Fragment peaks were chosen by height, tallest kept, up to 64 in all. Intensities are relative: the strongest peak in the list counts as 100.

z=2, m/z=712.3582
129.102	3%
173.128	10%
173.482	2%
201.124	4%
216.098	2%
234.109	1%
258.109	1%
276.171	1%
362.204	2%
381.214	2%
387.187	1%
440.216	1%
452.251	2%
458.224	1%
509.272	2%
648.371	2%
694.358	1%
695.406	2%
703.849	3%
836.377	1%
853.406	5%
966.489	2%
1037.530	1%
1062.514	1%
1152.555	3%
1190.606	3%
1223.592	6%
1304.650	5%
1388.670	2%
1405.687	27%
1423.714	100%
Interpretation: SLADAINTEFKNT
Estimated confidence: near certain, 99%
Formula: C61H98N16O23
Calculated mass: 1422.6991 Da
Bond coverage: 9 of 12
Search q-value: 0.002
From protein: Vimentin (VIM, P08670)
Peak labels: 173.128: a2, 201.124: b2, 216.098: y2-H2O, 234.109: y2, 258.109: internal ADA, 362.204: y3, 387.187: b4, 440.216: b5-H2O, 458.224: b5, 509.272: y4, 703.849: prec-NH3^2, 836.377: y7-NH3, 853.406: y7, 966.489: y8, 1037.530: y9, 1062.514: b10, 1152.555: y10, 1190.606: b11, 1223.592: y11, 1304.650: b12, 1423.714: prec

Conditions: Material from Homo sapiens was analysed. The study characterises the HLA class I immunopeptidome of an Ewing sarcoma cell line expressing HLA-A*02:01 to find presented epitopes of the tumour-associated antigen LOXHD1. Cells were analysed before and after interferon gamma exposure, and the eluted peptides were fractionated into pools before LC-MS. Digestion enzyme: none used. The spectra were recorded on Orbitrap Fusion.